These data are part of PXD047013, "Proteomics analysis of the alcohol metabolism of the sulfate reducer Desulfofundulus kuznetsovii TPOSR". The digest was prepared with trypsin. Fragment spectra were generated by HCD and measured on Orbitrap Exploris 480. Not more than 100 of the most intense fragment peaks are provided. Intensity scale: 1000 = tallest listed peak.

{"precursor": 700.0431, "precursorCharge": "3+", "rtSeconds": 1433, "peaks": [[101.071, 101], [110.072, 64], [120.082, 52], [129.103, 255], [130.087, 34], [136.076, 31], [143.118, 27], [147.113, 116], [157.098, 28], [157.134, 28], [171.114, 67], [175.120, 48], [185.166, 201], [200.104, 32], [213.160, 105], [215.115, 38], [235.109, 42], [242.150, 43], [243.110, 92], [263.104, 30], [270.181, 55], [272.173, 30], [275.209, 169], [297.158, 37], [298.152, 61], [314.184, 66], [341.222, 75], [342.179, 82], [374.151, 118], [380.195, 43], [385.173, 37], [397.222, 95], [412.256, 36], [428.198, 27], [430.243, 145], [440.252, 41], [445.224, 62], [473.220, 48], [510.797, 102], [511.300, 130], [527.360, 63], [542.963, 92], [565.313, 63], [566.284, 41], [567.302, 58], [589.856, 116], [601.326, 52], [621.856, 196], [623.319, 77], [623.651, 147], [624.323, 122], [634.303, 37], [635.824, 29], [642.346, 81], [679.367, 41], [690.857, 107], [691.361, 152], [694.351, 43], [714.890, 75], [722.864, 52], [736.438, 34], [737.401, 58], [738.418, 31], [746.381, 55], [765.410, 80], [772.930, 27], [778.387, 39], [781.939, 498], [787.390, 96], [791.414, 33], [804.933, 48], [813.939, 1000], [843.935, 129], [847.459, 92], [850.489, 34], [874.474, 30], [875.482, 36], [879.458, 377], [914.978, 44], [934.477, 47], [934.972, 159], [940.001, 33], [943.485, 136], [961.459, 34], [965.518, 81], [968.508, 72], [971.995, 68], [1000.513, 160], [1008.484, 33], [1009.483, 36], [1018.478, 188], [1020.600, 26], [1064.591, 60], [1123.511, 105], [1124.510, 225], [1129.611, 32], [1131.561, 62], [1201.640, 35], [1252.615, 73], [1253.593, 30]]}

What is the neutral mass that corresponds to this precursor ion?
It comes to 2097.107 Da, via (m/z − 1.00728) × 3.

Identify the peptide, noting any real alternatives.
VLQAIENEHVDIIGHPTGR (prob. 0.99)

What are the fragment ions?
immonium Q = 101.071, immonium H = 110.072, y1 = 175.120, a2 = 185.166, b2 = 213.160, y2-NH3 = 215.115, b3 = 341.222, b4 = 412.256, y4 = 430.243, y5 = 567.302, y11++ = 601.326, y6 = 624.323, y13++ = 722.864, y7 = 737.401, y14-H2O++ = 778.387, y14++ = 787.390, y15++ = 843.935, y8 = 850.489, b16-H2O++ = 874.474, y16++ = 879.458, y17-H2O++ = 934.477, y17-NH3++ = 934.972, y17++ = 943.485, y9 = 965.518, y10 = 1064.591, y11 = 1201.640
Likely co-fragmented peptide: VAVLGGGNVAMDAAR [z=2] - b2 = 171.114, b3 = 270.181, y6 = 634.303, y10 = 961.459, y11 = 1018.478, y12 = 1131.561